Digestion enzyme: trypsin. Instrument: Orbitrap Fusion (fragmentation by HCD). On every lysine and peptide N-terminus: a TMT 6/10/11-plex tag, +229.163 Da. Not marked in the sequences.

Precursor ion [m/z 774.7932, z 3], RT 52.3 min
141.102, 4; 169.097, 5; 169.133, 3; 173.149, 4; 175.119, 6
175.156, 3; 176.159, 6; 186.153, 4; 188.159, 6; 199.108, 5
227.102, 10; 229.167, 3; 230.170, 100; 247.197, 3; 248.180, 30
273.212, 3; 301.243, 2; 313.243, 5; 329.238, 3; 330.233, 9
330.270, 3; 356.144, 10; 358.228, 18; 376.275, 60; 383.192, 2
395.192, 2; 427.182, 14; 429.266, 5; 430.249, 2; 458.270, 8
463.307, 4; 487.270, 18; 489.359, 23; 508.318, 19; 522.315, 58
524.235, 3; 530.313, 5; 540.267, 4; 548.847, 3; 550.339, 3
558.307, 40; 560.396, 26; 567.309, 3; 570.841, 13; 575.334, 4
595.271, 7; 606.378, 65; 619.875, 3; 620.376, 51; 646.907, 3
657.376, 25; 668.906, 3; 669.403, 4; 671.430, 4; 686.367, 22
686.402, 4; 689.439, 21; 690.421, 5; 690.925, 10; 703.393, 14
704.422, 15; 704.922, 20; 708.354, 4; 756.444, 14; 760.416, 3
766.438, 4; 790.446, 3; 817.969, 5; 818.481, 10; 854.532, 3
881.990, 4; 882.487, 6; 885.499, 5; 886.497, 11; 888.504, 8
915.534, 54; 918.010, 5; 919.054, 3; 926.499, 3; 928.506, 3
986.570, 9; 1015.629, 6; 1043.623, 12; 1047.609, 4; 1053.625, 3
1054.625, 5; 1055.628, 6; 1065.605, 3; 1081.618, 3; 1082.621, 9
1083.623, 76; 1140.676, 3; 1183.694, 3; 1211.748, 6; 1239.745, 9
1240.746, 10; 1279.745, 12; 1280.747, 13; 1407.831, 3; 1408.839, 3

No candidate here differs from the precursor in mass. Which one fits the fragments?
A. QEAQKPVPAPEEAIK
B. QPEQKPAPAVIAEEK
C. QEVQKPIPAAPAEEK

Choice A, QEAQKPVPAPEEAIK. Matching b and y ions: 24 for A, 3 for B and 3 for C.

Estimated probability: 99%
Labelled peaks:
376.275: y1
489.359: y2
560.396: y3
689.439: y4
818.481: y5
915.534: y6
458.270: y6^2+
986.570: y7
1083.623: y8
1279.745: y10
358.228: b1
487.270: b2
558.307: b3
686.367: b4
1043.623: b5
522.315: b5^2+
1140.676: b6
570.841: b6^2+
1239.745: b7
620.376: b7^2+
668.906: b8^2+
1407.831: b9
704.422: b9^2+
881.990: b12^2+
671.430: y4-H2O
1065.605: y8-H2O
330.233: a1
530.313: a3
1015.629: a5
1211.748: a7
141.102: internal PA-CO
169.097: internal PA
199.108: internal PE-CO
227.102: internal PE
356.144: internal PEE
395.192: internal PAPE
427.182: internal APEE
524.235: internal PAPEE
540.267: internal PEEAI
595.271: internal PAPEEA
686.402: internal EAQK
230.170: whole tag
669.403: b8^2+ M+1
704.922: b9^2+ M+1
882.487: b12^2+ M+1
1240.746: b7 M+1
1280.747: y10 M+1
1408.839: b9 M+1